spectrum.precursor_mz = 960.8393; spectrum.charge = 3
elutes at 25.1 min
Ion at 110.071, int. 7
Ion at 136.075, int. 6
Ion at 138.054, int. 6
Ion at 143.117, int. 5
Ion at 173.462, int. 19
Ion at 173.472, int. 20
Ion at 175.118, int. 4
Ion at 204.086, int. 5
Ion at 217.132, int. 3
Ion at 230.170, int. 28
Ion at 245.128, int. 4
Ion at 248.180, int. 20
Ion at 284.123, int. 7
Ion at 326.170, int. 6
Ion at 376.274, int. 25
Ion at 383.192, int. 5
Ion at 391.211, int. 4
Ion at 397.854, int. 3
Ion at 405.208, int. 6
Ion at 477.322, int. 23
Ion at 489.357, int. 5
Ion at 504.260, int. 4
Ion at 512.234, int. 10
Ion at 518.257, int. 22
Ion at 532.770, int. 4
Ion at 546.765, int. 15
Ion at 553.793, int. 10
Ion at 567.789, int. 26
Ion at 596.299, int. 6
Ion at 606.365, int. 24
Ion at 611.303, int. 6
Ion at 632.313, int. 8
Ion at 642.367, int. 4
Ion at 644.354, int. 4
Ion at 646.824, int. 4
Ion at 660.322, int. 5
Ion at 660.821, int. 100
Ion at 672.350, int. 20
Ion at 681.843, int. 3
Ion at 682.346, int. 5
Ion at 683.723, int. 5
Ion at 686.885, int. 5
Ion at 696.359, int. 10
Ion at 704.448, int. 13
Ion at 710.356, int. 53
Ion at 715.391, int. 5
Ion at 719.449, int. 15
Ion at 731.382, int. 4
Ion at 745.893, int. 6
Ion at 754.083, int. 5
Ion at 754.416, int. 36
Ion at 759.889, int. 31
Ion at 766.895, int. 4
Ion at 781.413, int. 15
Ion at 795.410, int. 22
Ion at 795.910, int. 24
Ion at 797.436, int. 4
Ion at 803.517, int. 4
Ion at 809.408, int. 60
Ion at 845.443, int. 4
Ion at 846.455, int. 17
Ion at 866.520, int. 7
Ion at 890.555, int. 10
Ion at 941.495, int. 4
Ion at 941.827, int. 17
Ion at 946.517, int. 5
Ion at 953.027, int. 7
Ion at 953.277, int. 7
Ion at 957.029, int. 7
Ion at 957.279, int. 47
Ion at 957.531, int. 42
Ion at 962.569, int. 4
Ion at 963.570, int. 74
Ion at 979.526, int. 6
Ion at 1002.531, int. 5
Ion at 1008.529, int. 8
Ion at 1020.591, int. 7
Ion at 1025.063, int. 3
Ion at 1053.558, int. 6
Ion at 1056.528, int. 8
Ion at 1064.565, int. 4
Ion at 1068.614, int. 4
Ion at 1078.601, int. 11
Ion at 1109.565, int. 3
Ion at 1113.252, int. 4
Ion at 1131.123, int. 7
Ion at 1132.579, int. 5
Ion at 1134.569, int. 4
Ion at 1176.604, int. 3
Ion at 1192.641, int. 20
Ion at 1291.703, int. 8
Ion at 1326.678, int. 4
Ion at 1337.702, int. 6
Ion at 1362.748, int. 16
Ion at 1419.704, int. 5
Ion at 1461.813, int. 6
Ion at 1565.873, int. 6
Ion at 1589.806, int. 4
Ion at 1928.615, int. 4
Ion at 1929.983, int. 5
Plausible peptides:
1) [TMT6plex]-NAQEHPEVE[Carbamidomethyl]VVAVNDPFIETK[TMT6plex], probability 70%
2) none of these, probability 30%
Peak assignments: imm. H (110.071), PF-CO internal (217.132), cleaved tag (230.170), PF internal (245.128), PEV internal (326.170), y(1) (376.274), b(5)++ (405.208), y(2) (477.322), PEVE[Carbamidomethyl] internal (512.234), b(7)++ (518.257), b(8)++ (567.789), y(3) (606.365), PEVE[Carbamidomethyl]V internal (611.303), a(4) (644.354), b(9)++ (660.821), b(4) (672.350), b(10)++ (710.356), y(4) (719.449), b(11)++ (759.889), a(5) (781.413), b(12)++ (795.410), b(12)++ M+1 (795.910), b(5) (809.408), y(5) (866.520), y(6) (963.570), y(15)-NH3++ (979.526), y(7) (1078.601), b(8) (1134.569), y(8) (1192.641), y(9) (1291.703), y(10) (1362.748), b(10) (1419.704), y(11) (1461.813), b(12) (1589.806)

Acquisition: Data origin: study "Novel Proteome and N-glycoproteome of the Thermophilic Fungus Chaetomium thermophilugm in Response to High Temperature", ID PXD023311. The sample under study is from Thermochaetoides thermophila. Sample details: strain: CGMCC 3.17990; material: mycelium; medium: CCM medium; time: 3 days growth; temperature: 30, 50 and 55 °C mixed in one TMT set; fraction: 9. Proteolytic enzyme: trypsin. Fragmentation was carried out by HCD, with Q Exactive Plus as the instrument.